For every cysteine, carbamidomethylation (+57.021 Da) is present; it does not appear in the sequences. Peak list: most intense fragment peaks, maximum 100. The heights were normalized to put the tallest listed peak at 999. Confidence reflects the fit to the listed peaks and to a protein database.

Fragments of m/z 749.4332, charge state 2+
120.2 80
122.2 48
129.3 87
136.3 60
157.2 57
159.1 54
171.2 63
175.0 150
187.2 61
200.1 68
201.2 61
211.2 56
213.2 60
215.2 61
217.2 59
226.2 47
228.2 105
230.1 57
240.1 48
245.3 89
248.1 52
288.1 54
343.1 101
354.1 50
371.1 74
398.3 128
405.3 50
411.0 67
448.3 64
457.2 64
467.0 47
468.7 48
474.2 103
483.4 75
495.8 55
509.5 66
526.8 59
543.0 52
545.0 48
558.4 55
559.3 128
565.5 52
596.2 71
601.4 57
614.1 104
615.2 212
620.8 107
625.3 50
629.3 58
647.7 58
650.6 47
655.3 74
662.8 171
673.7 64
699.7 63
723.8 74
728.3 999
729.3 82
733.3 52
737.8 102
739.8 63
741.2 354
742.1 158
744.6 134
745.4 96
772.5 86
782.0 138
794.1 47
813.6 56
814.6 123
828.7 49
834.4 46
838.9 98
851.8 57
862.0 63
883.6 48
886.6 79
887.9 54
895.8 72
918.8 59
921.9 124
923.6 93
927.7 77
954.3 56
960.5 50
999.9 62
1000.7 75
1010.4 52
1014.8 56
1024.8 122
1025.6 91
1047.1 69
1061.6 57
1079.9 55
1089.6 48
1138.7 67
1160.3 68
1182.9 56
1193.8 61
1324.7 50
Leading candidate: [Carbamyl]-MILRQPLEIVSR
Probability correct: 0.60
Also possible: QVVARTVEAGVRGR - 0.05
Precursor neutral mass: 1496.852 Da
Fragment assignments, taking the likeliest candidate: 175.0 = b1 or y1, 288.1 = b2, 343.1 = y3-H2O, 398.3 = y7-H2O++, 457.2 = y4-NH3, 474.2 = y4, 662.8 = y11++ or b11++, 741.2 = precursor-NH3++

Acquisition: Sample: Methylorubrum extorquens PA1. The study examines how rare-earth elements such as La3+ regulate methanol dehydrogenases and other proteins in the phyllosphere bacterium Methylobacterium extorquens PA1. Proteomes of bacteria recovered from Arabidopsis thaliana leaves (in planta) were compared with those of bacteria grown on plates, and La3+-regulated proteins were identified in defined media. Sample conditions: strain: PA1; material: bacterial cells. Protease used: trypsin. Instrument: Orbitrap Fusion, HCD. Expect fragment mass errors of up to 0.5 m/z.